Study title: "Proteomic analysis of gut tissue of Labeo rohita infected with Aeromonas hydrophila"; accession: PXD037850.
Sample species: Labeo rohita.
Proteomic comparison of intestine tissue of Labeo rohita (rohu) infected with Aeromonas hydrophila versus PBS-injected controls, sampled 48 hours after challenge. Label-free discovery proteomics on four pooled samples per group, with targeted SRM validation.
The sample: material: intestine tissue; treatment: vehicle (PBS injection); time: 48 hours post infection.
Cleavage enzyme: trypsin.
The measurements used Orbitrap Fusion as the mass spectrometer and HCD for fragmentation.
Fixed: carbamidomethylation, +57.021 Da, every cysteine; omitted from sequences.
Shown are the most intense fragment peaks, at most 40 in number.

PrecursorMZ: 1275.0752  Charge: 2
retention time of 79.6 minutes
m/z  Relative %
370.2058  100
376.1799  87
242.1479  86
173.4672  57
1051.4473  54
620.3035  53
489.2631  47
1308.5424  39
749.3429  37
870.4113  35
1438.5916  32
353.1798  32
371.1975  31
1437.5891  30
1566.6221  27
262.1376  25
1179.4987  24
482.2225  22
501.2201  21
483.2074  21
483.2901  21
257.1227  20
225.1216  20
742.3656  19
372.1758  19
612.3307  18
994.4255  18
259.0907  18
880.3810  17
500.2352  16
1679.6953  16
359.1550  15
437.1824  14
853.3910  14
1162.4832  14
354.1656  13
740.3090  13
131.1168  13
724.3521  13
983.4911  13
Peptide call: IQQLEEELEEEQGNMEMINDK
Confidence: confident, 99%
Protein match: Myosin-11-like isoform X1 (ROHU_015601, A0A498NNZ3)
Residues: 1614-1634
Organism: Labeo rohita
Neutral mass: 2548.136 Da
Order not shown by the fragments: I1-Q2, D20-K21
Peak annotations: b3 370.2058; y3 376.1799; b2 242.1479; y9 1051.4473; y5 620.3035; y4 489.2631; y11 1308.5424; y6 749.3429; b7 870.4113; y12 isotope 1438.5916; b3-NH3 353.1798; y12 1437.5891; y13 1566.6221; y2 262.1376; y10 1179.4987; b4 483.2901; internal QQ 257.1227; b2-NH3 225.1216; internal LEE 372.1758; b5 612.3307; y8 994.4255; internal EE 259.0907; y7 880.3810; y14 1679.6953; y3-NH3 359.1550; b7-NH3 853.3910; y10-NH3 1162.4832; internal LEE-H2O 354.1656; b6-NH3 724.3521; b8 983.4911